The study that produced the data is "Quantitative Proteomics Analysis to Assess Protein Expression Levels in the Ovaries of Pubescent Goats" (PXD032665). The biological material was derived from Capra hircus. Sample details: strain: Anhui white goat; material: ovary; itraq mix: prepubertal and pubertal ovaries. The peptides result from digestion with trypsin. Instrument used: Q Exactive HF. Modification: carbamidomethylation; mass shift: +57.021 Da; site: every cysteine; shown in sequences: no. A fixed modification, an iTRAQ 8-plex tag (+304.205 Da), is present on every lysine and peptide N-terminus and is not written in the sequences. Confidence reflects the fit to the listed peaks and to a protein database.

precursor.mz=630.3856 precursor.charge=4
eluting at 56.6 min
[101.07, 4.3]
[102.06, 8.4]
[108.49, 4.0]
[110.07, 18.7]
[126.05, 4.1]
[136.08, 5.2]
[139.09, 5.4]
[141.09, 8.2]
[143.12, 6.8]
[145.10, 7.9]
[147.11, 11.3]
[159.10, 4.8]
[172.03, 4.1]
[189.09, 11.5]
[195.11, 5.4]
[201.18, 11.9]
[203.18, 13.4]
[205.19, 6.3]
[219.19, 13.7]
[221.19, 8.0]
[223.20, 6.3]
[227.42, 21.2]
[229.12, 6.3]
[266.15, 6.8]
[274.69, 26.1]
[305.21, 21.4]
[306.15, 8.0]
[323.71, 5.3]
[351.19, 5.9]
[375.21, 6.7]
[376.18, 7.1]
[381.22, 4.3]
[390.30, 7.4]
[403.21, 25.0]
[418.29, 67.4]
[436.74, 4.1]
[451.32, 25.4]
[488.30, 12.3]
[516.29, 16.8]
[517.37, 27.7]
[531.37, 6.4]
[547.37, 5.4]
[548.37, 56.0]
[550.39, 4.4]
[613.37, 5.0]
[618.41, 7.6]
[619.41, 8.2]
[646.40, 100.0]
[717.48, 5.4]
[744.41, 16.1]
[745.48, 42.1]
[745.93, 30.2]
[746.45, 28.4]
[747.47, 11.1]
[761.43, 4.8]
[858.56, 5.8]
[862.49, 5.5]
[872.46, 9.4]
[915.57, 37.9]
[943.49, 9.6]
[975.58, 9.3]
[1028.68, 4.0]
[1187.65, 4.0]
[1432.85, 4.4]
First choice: IVEVLGIPPAHILDQAPK (prob. 99%)
Precursor mass error: -0.4 ppm
Explained intensity: 69%
Cleavages seen: 14 of 17
Source protein: Dual specificity tyrosine-phosphorylation-regulated kinase 1A (DYRK1A, A0A452G609)
Protein positions: 364-381
Measured neutral mass: 2517.513 Da
Order not fixed by the main ion series: P8-A10, H11-I12
Fragment annotation: y(1) 451.32, y(2) 548.37, y(2)++ 274.69, y(3) 619.41, y(4) 747.47, y(5) 862.49, y(6) 975.58, y(6)++ 488.30, y(8)++ 613.37, y(11)++ 745.93, b(1) 418.29, b(2) 517.37, b(3) 646.40, b(4) 745.48, b(5) 858.56, b(6) 915.57, b(7) 1028.68, a(1) 390.30, a(3) 618.41, a(4) 717.48, int PP 195.11, int VE 229.12, int PPA 266.15, int PAH 306.15, int PPAH 403.21, int PPAHI 516.29, imm Q 101.07, imm E 102.06, imm H 110.07, whole tag 305.21